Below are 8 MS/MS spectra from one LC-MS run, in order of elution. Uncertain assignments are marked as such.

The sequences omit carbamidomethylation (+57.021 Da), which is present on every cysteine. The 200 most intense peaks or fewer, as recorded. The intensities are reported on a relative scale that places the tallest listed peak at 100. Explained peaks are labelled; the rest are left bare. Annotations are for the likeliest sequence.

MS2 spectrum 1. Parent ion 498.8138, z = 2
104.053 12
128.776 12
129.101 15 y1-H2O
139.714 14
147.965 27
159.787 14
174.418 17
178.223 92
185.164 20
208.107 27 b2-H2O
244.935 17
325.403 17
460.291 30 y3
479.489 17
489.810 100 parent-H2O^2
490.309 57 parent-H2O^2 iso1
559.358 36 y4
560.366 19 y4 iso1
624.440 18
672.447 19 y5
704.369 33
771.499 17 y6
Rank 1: QPVIVK(+114.04)AK
Estimated probability: 0.90
Next best: QPVIVKAK(+114.04) [0.10]
Species: Homo sapiens | Order taken from the database: Q1-P2, K6-K8

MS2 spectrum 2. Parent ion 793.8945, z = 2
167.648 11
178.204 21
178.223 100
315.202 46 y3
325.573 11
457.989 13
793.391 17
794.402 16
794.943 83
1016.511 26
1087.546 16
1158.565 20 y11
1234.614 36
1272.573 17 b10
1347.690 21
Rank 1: WK(+114.04)NSDEADLVPAK
Estimated probability: 0.60
Next best: -

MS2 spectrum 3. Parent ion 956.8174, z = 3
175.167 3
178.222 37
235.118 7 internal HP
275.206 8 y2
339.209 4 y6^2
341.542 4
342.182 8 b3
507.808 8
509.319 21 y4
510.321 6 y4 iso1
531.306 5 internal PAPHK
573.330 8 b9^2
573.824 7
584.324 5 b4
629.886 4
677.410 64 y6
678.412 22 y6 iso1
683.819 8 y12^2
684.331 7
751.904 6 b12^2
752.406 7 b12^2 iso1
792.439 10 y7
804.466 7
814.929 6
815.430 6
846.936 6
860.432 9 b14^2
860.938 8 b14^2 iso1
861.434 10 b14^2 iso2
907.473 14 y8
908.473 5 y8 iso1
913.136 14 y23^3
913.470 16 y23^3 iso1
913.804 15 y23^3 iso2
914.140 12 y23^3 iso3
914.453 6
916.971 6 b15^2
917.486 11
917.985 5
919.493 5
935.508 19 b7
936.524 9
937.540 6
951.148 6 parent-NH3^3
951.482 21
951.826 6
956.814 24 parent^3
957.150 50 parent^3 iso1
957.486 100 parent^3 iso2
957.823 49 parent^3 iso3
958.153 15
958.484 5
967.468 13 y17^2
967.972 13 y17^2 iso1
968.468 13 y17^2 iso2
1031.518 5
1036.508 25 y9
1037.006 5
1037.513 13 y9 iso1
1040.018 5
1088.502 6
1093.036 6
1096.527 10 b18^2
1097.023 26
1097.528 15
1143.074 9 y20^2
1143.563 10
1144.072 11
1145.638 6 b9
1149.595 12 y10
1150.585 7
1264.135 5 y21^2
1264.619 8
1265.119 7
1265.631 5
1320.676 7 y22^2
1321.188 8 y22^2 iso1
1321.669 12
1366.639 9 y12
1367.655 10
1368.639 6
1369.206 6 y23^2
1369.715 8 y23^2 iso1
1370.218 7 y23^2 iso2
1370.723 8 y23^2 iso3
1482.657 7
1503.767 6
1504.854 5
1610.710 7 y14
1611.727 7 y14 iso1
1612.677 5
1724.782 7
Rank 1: MPLK(+114.04)TLHPLLEDGCIEDDPAPHKK
Estimated probability: 0.99
Next best: -
Species: Homo sapiens | Order taken from the database: T5-H7, P8-L9, E11-D12, G13-C14, P19-A20, P21-H22

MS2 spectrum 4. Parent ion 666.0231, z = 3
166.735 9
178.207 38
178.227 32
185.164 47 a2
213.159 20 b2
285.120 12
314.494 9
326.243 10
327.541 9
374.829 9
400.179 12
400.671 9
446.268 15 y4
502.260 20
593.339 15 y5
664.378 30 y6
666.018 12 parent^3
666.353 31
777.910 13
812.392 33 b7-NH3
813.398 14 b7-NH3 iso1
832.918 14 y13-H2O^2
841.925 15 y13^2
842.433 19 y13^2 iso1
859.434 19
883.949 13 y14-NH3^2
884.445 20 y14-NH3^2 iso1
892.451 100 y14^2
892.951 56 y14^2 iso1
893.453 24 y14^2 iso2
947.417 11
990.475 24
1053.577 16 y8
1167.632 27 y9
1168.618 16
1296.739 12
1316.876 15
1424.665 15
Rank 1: VITEEEKNFK(+114.04)AFASLR
Estimated probability: 0.80
Next best: VITEEEK(+114.04)NFKAFASLR [0.10]
Species: Homo sapiens

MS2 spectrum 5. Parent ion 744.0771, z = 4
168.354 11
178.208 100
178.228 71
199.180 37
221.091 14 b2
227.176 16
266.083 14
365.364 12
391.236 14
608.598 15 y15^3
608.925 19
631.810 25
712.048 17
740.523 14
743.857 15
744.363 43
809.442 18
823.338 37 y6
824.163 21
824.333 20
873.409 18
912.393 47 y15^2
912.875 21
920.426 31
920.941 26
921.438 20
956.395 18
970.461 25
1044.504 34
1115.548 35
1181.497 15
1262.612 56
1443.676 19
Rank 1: YGISGEK(+114.04)DVSPDLSCADEISECYHK
Estimated probability: 0.60
Next best: -

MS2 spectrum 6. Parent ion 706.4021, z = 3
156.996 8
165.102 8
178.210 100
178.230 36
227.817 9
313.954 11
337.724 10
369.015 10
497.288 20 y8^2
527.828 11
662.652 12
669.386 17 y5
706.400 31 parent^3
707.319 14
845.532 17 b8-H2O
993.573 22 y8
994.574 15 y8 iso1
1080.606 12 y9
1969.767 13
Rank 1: ILIHSVSLSSSPNIMLLHR
Estimated probability: 0.60
Next best: -

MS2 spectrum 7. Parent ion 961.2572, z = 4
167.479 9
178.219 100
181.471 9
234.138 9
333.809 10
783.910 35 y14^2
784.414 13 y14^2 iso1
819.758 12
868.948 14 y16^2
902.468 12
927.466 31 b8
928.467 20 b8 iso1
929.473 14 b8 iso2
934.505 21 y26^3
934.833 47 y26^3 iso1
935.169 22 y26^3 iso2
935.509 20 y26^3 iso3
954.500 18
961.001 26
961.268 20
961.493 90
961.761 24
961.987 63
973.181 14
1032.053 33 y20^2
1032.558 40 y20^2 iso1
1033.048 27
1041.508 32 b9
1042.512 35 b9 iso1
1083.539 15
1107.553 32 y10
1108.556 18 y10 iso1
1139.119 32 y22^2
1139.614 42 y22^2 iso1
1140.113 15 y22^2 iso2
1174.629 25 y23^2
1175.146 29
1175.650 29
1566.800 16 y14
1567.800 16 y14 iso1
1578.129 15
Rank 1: NIHYNSVVNPNK(+114.04)ATIGVGLGLPSFKPGFAEQSLMK
Estimated probability: 0.60
Next best: -

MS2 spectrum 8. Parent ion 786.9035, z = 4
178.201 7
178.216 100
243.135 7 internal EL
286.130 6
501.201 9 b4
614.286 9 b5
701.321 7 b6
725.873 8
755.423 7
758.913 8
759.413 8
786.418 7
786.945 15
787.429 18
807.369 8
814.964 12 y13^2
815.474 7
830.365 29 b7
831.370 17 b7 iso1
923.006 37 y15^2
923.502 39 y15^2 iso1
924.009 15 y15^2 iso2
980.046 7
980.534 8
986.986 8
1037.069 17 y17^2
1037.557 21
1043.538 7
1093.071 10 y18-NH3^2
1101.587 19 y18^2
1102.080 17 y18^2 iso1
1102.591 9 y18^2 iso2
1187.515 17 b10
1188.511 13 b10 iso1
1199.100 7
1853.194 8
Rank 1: RNDDISELEDLSELEDLKDAK(+114.04)LQTLK
Estimated probability: 0.45
Next best: RNDDISELEDLSELEDLK(+114.04)DAKLQTLK [0.35]; RNDDISELEDLSELEDLKDAKLQTLK(+114.04) [0.05]
Species: Homo sapiens

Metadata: Sampled organism(s): Homo sapiens. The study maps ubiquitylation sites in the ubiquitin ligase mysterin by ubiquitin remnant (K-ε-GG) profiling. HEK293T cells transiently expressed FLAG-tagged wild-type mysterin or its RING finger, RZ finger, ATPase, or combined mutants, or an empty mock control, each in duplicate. Recorded for this sample: strain: HEK293T; material: cells; genotype: mysterin RZ finger mutant (H4509A) overexpression; extract: K-ε-GG ubiquitin remnant peptide enrichment. The proteins were cleaved with trypsin. Tandem mass spectra were obtained on Orbitrap Fusion Lumos by means of HCD fragmentation.